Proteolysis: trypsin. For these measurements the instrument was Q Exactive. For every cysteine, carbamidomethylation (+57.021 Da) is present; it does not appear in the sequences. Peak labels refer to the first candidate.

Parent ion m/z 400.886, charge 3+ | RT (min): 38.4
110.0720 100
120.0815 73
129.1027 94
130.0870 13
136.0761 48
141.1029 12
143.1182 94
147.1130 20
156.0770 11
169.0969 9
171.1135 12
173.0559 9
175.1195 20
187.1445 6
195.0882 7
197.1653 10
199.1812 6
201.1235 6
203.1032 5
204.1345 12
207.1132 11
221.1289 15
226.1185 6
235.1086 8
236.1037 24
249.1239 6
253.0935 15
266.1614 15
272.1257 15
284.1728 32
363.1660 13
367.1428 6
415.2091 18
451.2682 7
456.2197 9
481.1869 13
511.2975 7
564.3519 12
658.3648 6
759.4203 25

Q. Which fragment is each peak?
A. 147.11 y1 +K, 284.17 y2 +H, 511.30 y4 +NL, 658.36 y5 +F, 759.42 y6 +T, 171.11 b2 +AV, 129.10 y1-H2O, 130.09 y1-NH3, 266.16 y2-H2O, 143.12 a2, 173.06 int(DG), 201.12 int(VT), 221.13 int(TF-CO), 249.12 int(TF), 272.13 int(VDG), 363.17 int(TFN), 110.07 immonium H, 120.08 immonium F

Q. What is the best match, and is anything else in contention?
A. AVDGVTFNLHK [99%]

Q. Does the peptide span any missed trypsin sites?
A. Missed sites: 0.

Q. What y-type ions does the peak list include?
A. y1, y2, y4, y5 and y6.

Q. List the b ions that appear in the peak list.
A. b2.

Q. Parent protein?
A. ABC transporter ATP-binding protein (oppD, A0A0B7GUI8, Treponema phagedenis), residues 29 to 39.